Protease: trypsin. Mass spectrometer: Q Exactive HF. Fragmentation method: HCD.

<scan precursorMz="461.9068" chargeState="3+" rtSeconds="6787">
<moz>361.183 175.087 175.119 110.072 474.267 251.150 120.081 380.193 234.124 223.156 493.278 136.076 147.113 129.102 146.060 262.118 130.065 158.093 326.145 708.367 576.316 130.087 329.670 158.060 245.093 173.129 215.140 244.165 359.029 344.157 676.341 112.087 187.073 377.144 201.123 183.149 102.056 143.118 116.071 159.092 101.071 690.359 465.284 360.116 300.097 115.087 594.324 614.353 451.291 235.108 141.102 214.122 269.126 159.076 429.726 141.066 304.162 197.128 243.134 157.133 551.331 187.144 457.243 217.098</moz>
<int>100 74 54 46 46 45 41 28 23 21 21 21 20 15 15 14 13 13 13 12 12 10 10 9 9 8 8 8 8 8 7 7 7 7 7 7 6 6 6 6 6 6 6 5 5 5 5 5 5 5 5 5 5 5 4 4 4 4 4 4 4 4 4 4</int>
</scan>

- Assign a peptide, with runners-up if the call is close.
  HLEITNW(+15.99)LGER, 0.90

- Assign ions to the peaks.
  175.119 y1, 304.162 y2, 361.183 y3, 474.267 y4, 676.341 y5, 251.150 b2, 380.193 b3, 493.278 b4, 594.324 b5, 708.367 b6, 158.093 y1-17, 344.157 y3-17, 457.243 y4-17, 329.670 y5-18^2, 576.316 b5-18, 690.359 b6-18, 223.156 a2, 465.284 a4, 159.076 GE-28 internal, 187.073 GE internal, 187.144 IT-28 internal, 197.128 IT-18 internal, 215.140 IT internal, 243.134 LE internal, 102.056 E immonium, 110.072 H immonium, 112.087 R-17 immonium, 159.092 W immonium